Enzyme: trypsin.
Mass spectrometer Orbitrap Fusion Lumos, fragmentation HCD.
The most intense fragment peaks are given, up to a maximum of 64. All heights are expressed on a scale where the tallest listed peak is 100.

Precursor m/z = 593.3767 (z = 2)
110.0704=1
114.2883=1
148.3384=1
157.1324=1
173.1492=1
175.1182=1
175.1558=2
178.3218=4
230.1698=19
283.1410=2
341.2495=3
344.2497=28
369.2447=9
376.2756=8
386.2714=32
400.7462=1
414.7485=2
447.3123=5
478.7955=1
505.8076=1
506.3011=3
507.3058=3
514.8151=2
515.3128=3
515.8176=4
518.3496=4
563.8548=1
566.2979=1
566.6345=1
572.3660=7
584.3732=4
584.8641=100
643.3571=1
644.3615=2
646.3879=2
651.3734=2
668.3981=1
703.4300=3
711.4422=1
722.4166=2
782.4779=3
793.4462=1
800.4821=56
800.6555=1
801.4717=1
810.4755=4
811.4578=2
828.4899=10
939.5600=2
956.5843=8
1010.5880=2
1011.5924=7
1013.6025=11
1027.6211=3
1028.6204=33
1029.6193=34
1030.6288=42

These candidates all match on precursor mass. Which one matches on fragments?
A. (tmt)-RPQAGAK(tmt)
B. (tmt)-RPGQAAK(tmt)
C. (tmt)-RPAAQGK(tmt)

The answer is B. Matched b and y fragment ions: 7 for A, 9 for B and 6 for C.

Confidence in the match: 98%
Annotated peaks:
whole tag	230.17
internal PGQ	283.14
y1	376.28
b1	386.27
y6^2+	400.75
y2	447.31
y3	518.35
precursor-H2O^2+	584.37
precursor-NH3^2+	584.86
b4-NH3	651.37
b4	668.40
y5	703.43
b5-NH3	722.42
a6	782.48
b6-NH3	793.45
y6	800.48
b6	810.48